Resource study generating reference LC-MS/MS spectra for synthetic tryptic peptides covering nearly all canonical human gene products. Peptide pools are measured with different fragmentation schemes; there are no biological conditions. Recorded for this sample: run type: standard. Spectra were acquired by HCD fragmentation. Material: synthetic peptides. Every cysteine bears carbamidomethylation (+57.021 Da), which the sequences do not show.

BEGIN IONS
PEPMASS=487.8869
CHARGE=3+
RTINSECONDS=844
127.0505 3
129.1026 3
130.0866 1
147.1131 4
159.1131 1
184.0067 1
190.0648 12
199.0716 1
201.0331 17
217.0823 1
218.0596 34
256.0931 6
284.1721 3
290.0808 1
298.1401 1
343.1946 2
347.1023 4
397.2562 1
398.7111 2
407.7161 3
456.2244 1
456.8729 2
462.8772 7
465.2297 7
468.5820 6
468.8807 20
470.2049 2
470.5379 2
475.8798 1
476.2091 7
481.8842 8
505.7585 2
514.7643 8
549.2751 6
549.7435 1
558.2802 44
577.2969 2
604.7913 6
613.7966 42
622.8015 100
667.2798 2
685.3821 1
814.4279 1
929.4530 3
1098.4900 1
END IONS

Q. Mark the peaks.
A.
622.8015 y10 2+
558.2802 y9 2+
613.7966 y10-H2O 2+
218.0596 b2
468.8807 y11 3+
190.0648 a2
514.7643 y8 2+
481.8842 precursor-H2O 3+
465.2297 y7 2+
549.2751 y9-H2O 2+
147.1131 y1
347.1023 b3
407.7161 y6 2+
929.4530 y7
284.1721 y2
129.1026 y1-H2O
398.7111 y6-H2O 2+
343.1946 y5 2+
505.7585 y8-H2O 2+
685.3821 y5
456.2244 y7-H2O 2+
199.0716 int(ES-H2O)
397.2562 y3
130.0866 y1-NH3
217.0823 int(ES)
814.4279 y6
290.0808 int(CE)

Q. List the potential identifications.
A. GCESVDECKLHK
Match probability: 0.99